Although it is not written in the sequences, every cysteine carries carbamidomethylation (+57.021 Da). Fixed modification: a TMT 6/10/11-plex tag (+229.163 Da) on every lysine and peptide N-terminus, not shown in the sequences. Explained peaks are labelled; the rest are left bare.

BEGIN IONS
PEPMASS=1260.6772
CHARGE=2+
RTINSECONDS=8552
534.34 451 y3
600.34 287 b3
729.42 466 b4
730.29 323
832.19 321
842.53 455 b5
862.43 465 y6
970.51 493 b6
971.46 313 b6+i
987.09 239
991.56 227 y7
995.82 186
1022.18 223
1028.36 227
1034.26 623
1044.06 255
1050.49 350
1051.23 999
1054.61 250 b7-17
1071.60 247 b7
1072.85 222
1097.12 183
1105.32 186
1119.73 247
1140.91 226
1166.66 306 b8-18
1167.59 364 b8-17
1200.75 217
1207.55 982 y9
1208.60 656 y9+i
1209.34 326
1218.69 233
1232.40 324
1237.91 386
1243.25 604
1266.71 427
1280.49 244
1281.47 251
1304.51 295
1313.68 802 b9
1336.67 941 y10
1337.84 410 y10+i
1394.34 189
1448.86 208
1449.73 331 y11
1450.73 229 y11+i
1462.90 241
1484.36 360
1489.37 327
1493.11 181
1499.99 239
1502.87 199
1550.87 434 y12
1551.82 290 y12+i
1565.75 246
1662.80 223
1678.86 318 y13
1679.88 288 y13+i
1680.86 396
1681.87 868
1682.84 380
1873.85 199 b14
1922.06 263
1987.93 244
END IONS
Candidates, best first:
#1 LEQEIQTLESEESQISAK, probability 0.99
Mods: only the fixed ones | Monoisotopic mass: 2519.3372 Da | Bond coverage: 11 of 17 | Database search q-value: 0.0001 | Source protein: PALM2-AKAP2 fusion protein (PALM2AKAP2, Q9Y2D5) | Protein's organism: Homo sapiens | Residues whose order the peaks leave open: L1-Q3, S10-E11, S13-Q14, S16-K18

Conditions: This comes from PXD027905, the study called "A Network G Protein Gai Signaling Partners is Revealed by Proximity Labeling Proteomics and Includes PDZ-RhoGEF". The sample was prepared from Homo sapiens. The study used BioID2 proximity labeling in intact cells to find proteins that selectively interact with the GTP-bound (active) form of Gαi1. Biotinylated proteins from cells expressing BioID2-tagged Gαi1 constructs, including a constitutively active mutant, were compared by TMT 10-plex quantitative proteomics. All conditions are multiplexed in one pooled, fractionated sample. Protein digestion was performed with trypsin. Spectra from Orbitrap Fusion, fragmentation method CID. Fragment m/z values are accurate only to about 0.5.